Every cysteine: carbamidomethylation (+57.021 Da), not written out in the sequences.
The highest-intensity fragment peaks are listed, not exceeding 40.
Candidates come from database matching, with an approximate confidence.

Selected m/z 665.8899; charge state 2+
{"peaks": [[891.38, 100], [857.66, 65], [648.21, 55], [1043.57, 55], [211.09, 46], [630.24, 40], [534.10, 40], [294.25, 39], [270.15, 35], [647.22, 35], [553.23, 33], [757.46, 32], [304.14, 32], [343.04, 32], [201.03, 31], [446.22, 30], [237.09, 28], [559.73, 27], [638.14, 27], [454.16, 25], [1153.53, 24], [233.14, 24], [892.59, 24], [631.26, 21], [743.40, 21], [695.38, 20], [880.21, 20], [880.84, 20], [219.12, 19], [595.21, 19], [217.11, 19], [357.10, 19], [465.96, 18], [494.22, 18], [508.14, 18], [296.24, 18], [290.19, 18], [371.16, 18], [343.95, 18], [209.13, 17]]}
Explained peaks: 446.22 -> y4; 630.24 -> y6 +AI; 743.40 -> y7 +L; 857.66 -> y8 +N; 1043.57 -> y10 +SV; 270.15 -> b3-H2O; 357.10 -> b4-H2O; 631.26 -> y6 isotope
Assignment: STVSVNLAISLAR
Probability: 0.99
Modified residues: none | Formula: C57H103N17O19 | Error: +2.7 ppm | Intensity explained: 24% | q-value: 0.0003 | Source protein: Iron-sulfur cluster carrier protein (salA, P50863) | Location: 121-133 | Protein's organism: Bacillus subtilis | Measured neutral mass: 1329.765 Da | Order taken from the database: S1-V3, S4-V5, A8-I9, S10-R13

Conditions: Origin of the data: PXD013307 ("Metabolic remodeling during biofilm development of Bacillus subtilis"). Organism(s): Bacillus subtilis subsp. subtilis NCIB 3610 = ATCC 6051 = DSM 10. Experimental condition: strain: NCIB 3610; material: pellicle biofilm cells; time: 28 h. The proteins underwent trypsin digestion. Fragmentation method: HCD. MS2 resolution: low (0.5 m/z tolerance).